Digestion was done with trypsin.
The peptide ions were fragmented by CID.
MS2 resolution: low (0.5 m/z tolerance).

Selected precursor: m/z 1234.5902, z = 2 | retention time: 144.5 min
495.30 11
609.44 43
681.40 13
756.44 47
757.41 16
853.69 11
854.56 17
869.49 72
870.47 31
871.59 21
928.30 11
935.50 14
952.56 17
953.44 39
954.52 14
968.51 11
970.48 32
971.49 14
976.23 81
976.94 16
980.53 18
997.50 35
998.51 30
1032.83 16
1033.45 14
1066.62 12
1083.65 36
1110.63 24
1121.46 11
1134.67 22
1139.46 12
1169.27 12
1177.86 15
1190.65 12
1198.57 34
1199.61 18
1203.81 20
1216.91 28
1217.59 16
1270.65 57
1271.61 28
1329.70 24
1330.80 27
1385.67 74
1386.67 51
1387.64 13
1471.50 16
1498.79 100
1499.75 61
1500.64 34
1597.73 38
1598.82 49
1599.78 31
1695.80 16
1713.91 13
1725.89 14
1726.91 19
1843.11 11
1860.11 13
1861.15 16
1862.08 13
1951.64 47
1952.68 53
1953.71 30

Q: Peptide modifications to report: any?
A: Modified: yes (carbamidomethylation on C12).

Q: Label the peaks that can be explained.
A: y4 = 495.30 | y5 +N = 609.44 | y6 +F = 756.44 | y7 +L = 869.49 | y8 +Q = 997.50 | y9 +L = 1110.63 | y10 +C(cam) = 1270.65 | y11 +D = 1385.67 | y12 +L = 1498.79 | y13 +V = 1597.73 | y14 +Q = 1725.89 | y16^2 +PQ = 976.23 | y20^2 = 1177.86 | b9 = 970.48 | b11 +LD = 1198.57 | y8-17 = 980.53 | b9-18 = 952.56 | b9-17 = 953.44 | b10-17 = 1066.62 | b15-17 = 1695.80 | y14-18^2 or b8-17 = 854.56 | b10 or y18^2 = 1083.65 | y6+i = 757.41 | y7+i = 870.47 | b9-17+i = 954.52 | b9+i = 971.49 | b11+i = 1199.61 | y10+i = 1271.61 | y11+i = 1386.67 | y12+i = 1499.75

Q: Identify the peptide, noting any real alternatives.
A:
#1 NSTTNPQQVLDC(cam)LQLFNSFNK | 90%

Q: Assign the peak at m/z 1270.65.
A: The signal at m/z 1270.65 is annotated y10: the last 10 residues (CLQLFNSFNK), charge 1+.

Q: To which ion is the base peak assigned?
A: That's y12 at m/z 1498.79, in other words the last 12 residues (LDCLQLFNSFNK), charge 1+.

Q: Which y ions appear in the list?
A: y4, y5, y6, y7, y8, y9, y10, y11, y12, y13, y14, y16 and y20.

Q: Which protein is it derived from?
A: Uncharacterized protein (A0A8W8K214), residues 154 to 174; the same sequence is also encoded elsewhere (other genes: 1).